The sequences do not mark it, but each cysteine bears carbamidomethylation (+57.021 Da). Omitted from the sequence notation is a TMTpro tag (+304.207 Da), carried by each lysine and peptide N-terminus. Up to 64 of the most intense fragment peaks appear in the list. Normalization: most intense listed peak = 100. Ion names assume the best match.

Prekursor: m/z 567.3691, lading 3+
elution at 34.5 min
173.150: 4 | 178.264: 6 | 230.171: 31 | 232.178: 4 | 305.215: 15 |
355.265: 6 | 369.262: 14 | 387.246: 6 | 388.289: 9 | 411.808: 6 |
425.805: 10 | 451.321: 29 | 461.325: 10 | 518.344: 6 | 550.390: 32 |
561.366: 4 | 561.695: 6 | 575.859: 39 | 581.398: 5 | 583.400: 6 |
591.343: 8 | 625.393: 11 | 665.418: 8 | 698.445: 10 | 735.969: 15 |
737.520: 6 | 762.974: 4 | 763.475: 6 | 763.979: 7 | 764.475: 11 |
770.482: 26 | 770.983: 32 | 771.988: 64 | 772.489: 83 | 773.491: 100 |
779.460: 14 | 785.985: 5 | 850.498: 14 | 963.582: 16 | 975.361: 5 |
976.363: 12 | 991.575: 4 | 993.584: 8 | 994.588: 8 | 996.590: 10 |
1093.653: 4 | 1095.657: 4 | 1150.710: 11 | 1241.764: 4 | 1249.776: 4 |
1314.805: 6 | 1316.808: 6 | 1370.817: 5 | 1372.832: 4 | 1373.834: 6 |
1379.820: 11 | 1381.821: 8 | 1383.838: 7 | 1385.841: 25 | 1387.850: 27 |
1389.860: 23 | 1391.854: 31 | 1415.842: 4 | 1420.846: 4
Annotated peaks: [(305.22, "whole tag"), (369.26, "b1^2"), (425.81, "b2^2"), (451.32, "y1"), (461.33, "b3^2"), (518.34, "b4^2"), (550.39, "y2"), (561.37, "precursor-H2O^3"), (561.70, "precursor-NH3^3"), (575.86, "b5^2"), (625.39, "b6^2"), (665.42, "y3"), (737.52, "b1"), (779.46, "y4"), (850.50, "y5"), (963.58, "y6"), (1150.71, "b5"), (1249.78, "b6")]
First choice: KLANDVK
Conf.: 99%
Next best: nothing close
Formula: C58[13C]21H137N13[15N]6O20
Error: +2.4 ppm
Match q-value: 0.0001
Taxon: Mus musculus
Stretches of unproven order: none

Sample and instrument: The material is from Mus musculus. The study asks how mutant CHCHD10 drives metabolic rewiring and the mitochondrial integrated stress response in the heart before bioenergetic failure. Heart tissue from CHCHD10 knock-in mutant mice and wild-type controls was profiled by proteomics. Conditions of this sample: material: heart. The sample was digested using trypsin. The mass spectrometer used was Orbitrap Fusion Lumos, with HCD as the fragmentation method.